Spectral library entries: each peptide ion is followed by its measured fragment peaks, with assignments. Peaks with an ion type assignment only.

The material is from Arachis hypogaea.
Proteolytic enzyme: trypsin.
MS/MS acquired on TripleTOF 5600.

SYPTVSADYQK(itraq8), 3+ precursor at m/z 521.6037
[136.074, 100.0] = imm Y
[159.076, 7.0] = int. SA
[223.108, 88.6] = a2
[251.103, 15.7] = b2
[258.143, 5.7] = int. VSA
[280.165, 13.0] = int. PTV-H2O
[298.177, 7.6] = int. PTV
[305.210, 11.8] = intact tag
[385.206, 5.4] = int. PTVS
[420.237, 7.2] = y4-H2O^2
[451.316, 86.5] = y1
[456.239, 4.2] = y5-NH3^2
[499.272, 4.2] = y6-H2O^2
[562.351, 30.9] = y2-NH3
[571.276, 28.6] = int. PTVSAD
[579.376, 10.9] = y2
[742.427, 6.6] = y3
[1114.613, 4.5] = y7
Confidence: 0.99

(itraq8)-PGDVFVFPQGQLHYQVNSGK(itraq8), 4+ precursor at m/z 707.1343
[110.072, 33.2] = imm H
[136.076, 23.2] = imm Y
[305.211, 30.0] = intact tag
[436.234, 7.9] = int. GQLH
[451.313, 20.0] = y1
[508.341, 12.0] = y2
[574.313, 100.0] = b3
[595.363, 10.2] = y3
[661.343, 10.7] = int. PQGQLH
[673.383, 79.5] = b4
[709.410, 16.8] = y4
[792.450, 10.7] = a5
[808.497, 7.8] = y5
[820.464, 54.6] = b5
[880.462, 11.0] = y13^2
[919.500, 33.5] = y6-NH3
[919.533, 18.0] = b6
[1099.603, 19.2] = y7
[1236.672, 7.7] = y8
Confidence: 0.99

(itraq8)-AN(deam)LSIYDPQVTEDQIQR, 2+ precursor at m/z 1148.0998
[175.122, 3.0] = y1
[305.214, 5.5] = intact tag
[348.253, 3.5] = a1
[376.249, 22.2] = b1
[491.270, 52.5] = b2
[527.299, 2.5] = y4-NH3
[544.320, 26.1] = y4
[604.356, 12.1] = b3
[659.356, 5.5] = y5
[691.394, 9.3] = b4
[788.387, 3.0] = y6
[804.475, 7.7] = b5
[872.422, 2.1] = y7-NH3
[889.425, 3.0] = y7
[967.532, 3.2] = b6
[1082.561, 36.9] = b7
[1139.067, 3.2] = precursor-H2O^2
[1139.594, 5.3] = precursor-NH3^2
[1196.574, 3.1] = y10-NH3
[1213.611, 100.0] = y10
[1328.634, 6.7] = y11
[1406.739, 3.1] = b10
[1491.708, 2.1] = y12
Confidence: 0.99

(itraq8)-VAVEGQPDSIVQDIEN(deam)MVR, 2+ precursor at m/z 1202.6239
[175.121, 19.4] = y1
[404.285, 63.8] = b1
[405.226, 100.0] = y3
[475.310, 66.8] = b2
[520.259, 41.6] = y4
[574.391, 39.5] = b3
[703.427, 45.1] = b4
[760.459, 22.0] = b5
[762.374, 47.3] = y6
[877.424, 19.5] = y7
[888.508, 47.4] = b6
[1193.609, 28.3] = precursor-H2O^2
[1194.085, 19.3] = precursor-NH3^2
[1304.637, 42.4] = y11
Confidence: 0.99

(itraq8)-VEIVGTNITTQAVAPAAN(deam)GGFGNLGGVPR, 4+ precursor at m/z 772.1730
[141.104, 25.3] = int. AP-CO
[169.097, 36.4] = int. AP
[175.120, 24.4] = y1
[240.134, 24.9] = int. APA
[255.146, 23.9] = y2-NH3
[272.172, 37.8] = y2
[301.149, 9.4] = int. TQA
[305.213, 19.0] = intact tag
[404.282, 58.1] = b1
[428.270, 16.1] = y4
[485.287, 43.5] = y5
[533.319, 100.0] = b2
[598.374, 29.5] = y6
[646.407, 86.8] = b3
[745.481, 50.7] = b4
[769.432, 43.7] = y8
[802.506, 16.5] = b5
[903.546, 12.0] = b6
[916.506, 14.6] = y9
[973.530, 19.2] = y10
[999.565, 10.1] = b7-H2O
[1017.583, 60.6] = b7
[1030.539, 33.6] = y11
[1130.680, 16.5] = b8
[1145.579, 28.0] = y12
[1216.603, 13.8] = y13
[1314.757, 10.5] = b10-H2O
[1384.686, 20.2] = y15
Confidence: 0.95